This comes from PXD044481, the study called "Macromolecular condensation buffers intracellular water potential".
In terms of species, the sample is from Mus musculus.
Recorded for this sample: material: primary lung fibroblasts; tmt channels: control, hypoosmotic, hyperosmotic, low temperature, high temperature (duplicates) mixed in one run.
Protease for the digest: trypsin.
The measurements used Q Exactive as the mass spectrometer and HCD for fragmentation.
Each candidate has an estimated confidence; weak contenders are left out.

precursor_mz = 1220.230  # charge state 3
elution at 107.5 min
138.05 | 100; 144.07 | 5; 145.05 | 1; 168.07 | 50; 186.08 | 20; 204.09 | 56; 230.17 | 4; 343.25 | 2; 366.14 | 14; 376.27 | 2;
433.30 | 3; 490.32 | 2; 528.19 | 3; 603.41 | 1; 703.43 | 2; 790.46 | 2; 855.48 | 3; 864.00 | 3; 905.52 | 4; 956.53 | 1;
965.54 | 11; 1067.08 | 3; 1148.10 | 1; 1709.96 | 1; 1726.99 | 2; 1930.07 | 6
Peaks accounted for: 376.27 -> y1, 433.30 -> y2, 703.43 -> y5, 790.46 -> y6, 343.25 -> b1, 490.32 -> b2, 603.41 -> b3, 138.05 -> HexNAc fragment oxonium, 144.07 -> HexNAc fragment oxonium, 168.07 -> HexNAc-2H2O oxonium, 186.08 -> HexNAc-H2O oxonium, 204.09 -> HexNAc oxonium, 366.14 -> HexHexNAc oxonium, 528.19 -> Hex2HexNAc oxonium, 864.00 -> Y0(2+), 965.54 -> Y1(2+), 1067.08 -> Y2(2+), 1148.10 -> Y3(2+), 1726.99 -> Y0, 1930.07 -> Y1, 230.17 -> intact tag
Assignment: [+229.1629]-LFLGNYSGNVGK[+229.1629] with an N-glycan of about 1931 Da, composition not settled, taking the precursor as the M+1 isotope peak, very likely, 90%
Observed mass: 3657.668 Da